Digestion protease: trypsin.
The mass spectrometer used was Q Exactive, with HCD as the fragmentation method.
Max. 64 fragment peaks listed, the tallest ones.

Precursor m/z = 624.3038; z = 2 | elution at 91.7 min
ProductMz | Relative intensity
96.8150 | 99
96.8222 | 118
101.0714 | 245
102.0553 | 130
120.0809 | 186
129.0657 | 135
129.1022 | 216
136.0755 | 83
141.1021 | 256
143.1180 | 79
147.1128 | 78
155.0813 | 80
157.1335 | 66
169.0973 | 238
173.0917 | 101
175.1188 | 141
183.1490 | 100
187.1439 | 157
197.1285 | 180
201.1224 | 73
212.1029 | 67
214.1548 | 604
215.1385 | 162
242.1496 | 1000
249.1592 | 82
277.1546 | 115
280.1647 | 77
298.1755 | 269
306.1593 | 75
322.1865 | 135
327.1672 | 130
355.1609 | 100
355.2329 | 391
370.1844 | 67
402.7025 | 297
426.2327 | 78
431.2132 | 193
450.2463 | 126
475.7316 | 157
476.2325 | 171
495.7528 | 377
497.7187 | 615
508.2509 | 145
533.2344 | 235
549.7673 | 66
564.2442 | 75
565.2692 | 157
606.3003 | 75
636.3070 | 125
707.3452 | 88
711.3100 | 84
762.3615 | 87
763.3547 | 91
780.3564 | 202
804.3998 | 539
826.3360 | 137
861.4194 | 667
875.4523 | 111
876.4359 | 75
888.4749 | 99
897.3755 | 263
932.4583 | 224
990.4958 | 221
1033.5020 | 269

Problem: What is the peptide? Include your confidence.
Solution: GAEPLSQQDFR [very strong, 98%]

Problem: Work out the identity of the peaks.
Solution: {"a2": 101.07, "Imm-E": 102.06, "Imm-F": 120.08, "b2": 129.07, "y1": 175.12, "y2": 322.19, "a4": 327.17, "b4": 355.16, "y8^2": 495.75, "y4": 565.27, "y6": 780.36, "y8": 990.50}

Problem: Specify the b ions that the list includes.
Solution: b2 and b4.